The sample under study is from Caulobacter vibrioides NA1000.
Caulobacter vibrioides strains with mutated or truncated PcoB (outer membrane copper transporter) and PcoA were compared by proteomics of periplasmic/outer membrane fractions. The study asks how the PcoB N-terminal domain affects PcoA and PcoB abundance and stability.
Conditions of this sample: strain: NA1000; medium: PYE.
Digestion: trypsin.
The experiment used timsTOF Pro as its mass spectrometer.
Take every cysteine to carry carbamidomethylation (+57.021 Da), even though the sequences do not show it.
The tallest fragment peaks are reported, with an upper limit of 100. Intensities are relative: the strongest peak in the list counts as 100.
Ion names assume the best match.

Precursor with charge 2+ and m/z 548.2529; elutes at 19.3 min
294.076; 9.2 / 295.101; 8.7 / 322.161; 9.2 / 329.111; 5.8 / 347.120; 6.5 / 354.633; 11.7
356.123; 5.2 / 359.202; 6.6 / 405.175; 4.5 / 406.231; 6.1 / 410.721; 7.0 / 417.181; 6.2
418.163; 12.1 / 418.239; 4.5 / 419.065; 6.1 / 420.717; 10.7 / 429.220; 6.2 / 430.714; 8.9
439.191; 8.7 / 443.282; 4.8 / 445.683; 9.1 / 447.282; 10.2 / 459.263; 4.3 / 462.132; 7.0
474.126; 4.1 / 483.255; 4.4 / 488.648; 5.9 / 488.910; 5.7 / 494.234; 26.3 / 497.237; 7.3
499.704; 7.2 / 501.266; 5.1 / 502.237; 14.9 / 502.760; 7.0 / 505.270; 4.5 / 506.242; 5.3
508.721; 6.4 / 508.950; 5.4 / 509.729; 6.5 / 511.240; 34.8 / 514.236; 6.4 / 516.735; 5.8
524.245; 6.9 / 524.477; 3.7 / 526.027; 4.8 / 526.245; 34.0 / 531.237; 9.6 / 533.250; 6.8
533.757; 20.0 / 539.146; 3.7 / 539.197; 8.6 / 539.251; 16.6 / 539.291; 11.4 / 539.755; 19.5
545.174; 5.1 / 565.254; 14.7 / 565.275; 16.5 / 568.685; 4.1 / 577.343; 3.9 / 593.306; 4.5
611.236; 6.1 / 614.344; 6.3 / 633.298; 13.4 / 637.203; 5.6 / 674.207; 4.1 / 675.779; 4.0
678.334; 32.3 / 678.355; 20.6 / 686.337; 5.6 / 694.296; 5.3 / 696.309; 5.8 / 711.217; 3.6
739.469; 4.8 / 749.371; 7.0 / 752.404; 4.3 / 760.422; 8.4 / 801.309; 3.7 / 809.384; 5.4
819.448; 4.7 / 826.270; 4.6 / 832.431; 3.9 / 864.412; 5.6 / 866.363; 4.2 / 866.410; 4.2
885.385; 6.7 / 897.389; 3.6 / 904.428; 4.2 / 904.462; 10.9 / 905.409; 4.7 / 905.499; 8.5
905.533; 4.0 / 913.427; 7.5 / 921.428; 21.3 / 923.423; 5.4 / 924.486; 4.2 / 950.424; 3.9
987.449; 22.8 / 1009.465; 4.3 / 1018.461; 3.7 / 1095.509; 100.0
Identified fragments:
b_4-H2O 329.111
b_4 347.120
y_3-H2O 405.175
b_5 418.163
y_4 494.234
y_5-CH4SO 501.266
b_6 531.237
precursor-H2O^2 539.251
precursor-H2O^2 isotope 539.755
y_5 565.275
y_6 678.355
y_7 749.371
y_8 864.412
y_9 921.428
Shortlist:
1. SSGDAIAAM(+15.99)EK, 0.99
PTMs: oxidation on M9
Elemental formula: C43H74N12O19S
Monoisotopic mass: 1094.4914 Da
Bonds covered: 6 of 10
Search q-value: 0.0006
Protein match: Efflux pump membrane transporter (acrB2, A0A0H3C4R5)
Location: 835-845
Species: Caulobacter vibrioides